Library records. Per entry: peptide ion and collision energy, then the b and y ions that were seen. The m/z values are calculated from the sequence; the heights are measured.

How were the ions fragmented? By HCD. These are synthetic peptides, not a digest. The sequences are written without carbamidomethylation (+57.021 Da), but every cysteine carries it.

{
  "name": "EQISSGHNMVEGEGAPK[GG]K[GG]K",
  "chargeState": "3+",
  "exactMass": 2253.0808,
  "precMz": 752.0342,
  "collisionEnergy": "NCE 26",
  "ions": [[147.1128,70,"y1"],[258.1085,490,"b2"],[364.7243,430,"y4^2"],[371.1925,80,"b3"],[389.2507,100,"y2"],[400.2429,80,"y5^2"],[428.7536,210,"y6^2"],[521.7856,180,"y8^2"],[586.3069,210,"y9^2"],[635.2800,80,"b12^2"],[699.8013,130,"b13^2"],[728.3121,140,"b14^2"],[728.4413,990,"y4"],[758.3828,80,"y12^2"],[763.8306,80,"b15^2"],[799.4785,100,"y5"],[855.4230,120,"y14^2"],[856.4999,440,"y6"],[898.9390,150,"y15^2"],[942.4551,810,"y16^2"],[998.9971,1000,"y17^2"],[1042.5640,290,"y8"],[1083.4888,110,"b10"],[1171.6066,260,"y9"],[1212.5314,100,"b11"]]
}

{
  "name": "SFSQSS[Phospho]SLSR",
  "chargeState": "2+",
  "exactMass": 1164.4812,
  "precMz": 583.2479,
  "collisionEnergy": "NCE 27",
  "ions": [[175.1190,240,"y1"],[235.1077,640,"b2"],[262.1510,110,"y2"],[322.1397,130,"b3"],[375.2350,80,"y3"],[450.1983,50,"b4"],[466.1977,200,"y8^2"],[539.7319,50,"y9^2"],[629.2654,120,"y5"],[716.2975,730,"y6"],[844.3560,40,"y7"],[931.3881,1000,"y8"]]
}

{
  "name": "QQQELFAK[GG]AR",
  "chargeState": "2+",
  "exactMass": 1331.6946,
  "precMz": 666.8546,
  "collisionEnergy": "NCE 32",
  "ions": [[175.1190,120,"y1"],[246.1561,170,"y2"],[257.1244,180,"b2"],[353.7034,10,"y5^2"],[385.1830,40,"b3"],[488.2939,220,"y3"],[514.2256,30,"b4"],[559.3311,610,"y4"],[627.3097,20,"b5"],[706.3995,1000,"y5"],[819.4835,670,"y6"],[948.5261,570,"y7"],[1076.5847,750,"y8"],[1204.6433,30,"y9"]]
}

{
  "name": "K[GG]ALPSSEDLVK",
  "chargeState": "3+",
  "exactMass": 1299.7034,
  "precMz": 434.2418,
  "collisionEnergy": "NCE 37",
  "ions": [[147.1128,640,"y1"],[246.1812,320,"y2"],[314.1823,640,"b2"],[359.2653,210,"y3"],[427.2664,1000,"b3"],[437.7295,110,"y8^2"],[474.2922,290,"y4"],[603.3348,110,"y5"],[690.3668,380,"y6"],[777.3989,540,"y7"],[874.4517,290,"y8"]]
}

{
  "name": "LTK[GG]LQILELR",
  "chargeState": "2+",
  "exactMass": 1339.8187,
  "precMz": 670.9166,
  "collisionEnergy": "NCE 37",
  "ions": [[175.1190,180,"y1"],[215.1390,50,"b2"],[288.2030,340,"y2"],[417.2456,150,"y3"],[457.2769,150,"b3"],[530.3297,290,"y4"],[563.8508,30,"y8^2"],[570.3610,40,"b4"],[614.3746,30,"y9^2"],[643.4138,360,"y5"],[698.4196,20,"b5"],[771.4723,760,"y6"],[884.5564,1000,"y7"],[1126.6942,260,"y8"],[1227.7419,70,"y9"]]
}

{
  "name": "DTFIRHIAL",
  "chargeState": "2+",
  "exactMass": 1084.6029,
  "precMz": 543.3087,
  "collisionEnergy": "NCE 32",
  "ions": [[132.1019,80,"y1"],[203.1390,140,"y2"],[217.0819,100,"b2"],[316.2231,10,"y3"],[361.7372,10,"y6^2"],[364.1503,30,"b3"],[385.7008,380,"b6^2"],[435.2714,80,"y7^2"],[442.2429,230,"b7^2"],[453.2820,30,"y4"],[477.7614,220,"b8^2"],[485.7953,50,"y8^2"],[609.3831,180,"y5"],[633.3355,260,"b5"],[722.4672,200,"y6"],[770.3944,1000,"b6"],[869.5356,220,"y7"],[883.4785,90,"b7"],[954.5156,30,"b8"]]
}

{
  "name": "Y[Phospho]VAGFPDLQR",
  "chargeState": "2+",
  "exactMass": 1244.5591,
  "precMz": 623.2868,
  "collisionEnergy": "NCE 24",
  "ions": [[175.1190,30,"y1"],[303.1775,30,"y2"],[314.6743,30,"y5^2"],[343.1053,360,"b2"],[388.2085,20,"y6^2"],[414.1425,190,"b3"],[416.2616,40,"y3"],[452.2378,60,"y8^2"],[471.1639,150,"b4"],[501.7720,20,"y9^2"],[531.2885,20,"y4"],[618.2324,210,"b5"],[628.3413,1000,"y5"],[775.4097,130,"y6"],[832.4312,420,"y7"],[903.4683,530,"y8"]]
}

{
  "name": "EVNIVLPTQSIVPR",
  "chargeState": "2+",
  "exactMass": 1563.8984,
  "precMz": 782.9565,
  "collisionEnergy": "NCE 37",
  "ions": [[175.1190,40,"y1"],[229.1183,120,"b2"],[272.1717,150,"y2"],[343.1612,480,"b3"],[371.2401,50,"y3"],[449.2613,20,"y8^2"],[456.2453,200,"b4"],[484.3242,20,"y4"],[555.3137,50,"b5"],[571.3562,50,"y5"],[699.4148,30,"y6"],[800.4625,40,"y7"],[897.5153,1000,"y8"],[1010.5993,580,"y9"],[1109.6677,480,"y10"],[1222.7518,60,"y11"],[1336.7947,40,"y12"]]
}